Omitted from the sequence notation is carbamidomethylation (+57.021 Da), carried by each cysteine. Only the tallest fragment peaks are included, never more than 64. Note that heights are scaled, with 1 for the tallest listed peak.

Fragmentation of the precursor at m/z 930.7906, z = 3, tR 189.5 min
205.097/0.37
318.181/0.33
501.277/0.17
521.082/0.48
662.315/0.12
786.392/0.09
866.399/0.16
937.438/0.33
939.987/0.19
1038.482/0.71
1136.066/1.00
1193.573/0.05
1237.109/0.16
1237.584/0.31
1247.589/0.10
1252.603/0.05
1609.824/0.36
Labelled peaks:
866.399: y7
937.438: y8 +A
1038.482: y9 +T
1252.603: y11 +TI
1609.824: y14 +PLF
1136.066: y20 2+
1193.573: y21 2+ +D
1237.109: y22 2+ +S
205.097: b2 +GF
318.181: b3 +L
662.315: internal PYGSEK
Peptide call: GFLSDPYGSEKPLFTITAQNADQYK, highly likely
Elemental formula: C127H188N30O41 | Share of listed intensity explained: 73% | Bonds covered: 9 of 24 | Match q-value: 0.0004 | Protein: DUF1329 domain-containing protein (PP_0766, Q88PT2) | Protein positions: 70-94 | Organism: Pseudomonas putida

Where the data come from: Organism: Pseudomonas putida KT2440. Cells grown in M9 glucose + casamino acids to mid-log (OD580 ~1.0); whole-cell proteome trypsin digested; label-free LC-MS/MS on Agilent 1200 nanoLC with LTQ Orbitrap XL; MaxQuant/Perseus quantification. Recorded for this sample: strain: PaW85 (KT2440 isogenic); material: whole cells; genotype: truA deletion; medium: M9 glucose + casamino acids; time: mid-log phase. Digest: trypsin. The mass spectrometer used for acquisition was LTQ Orbitrap XL.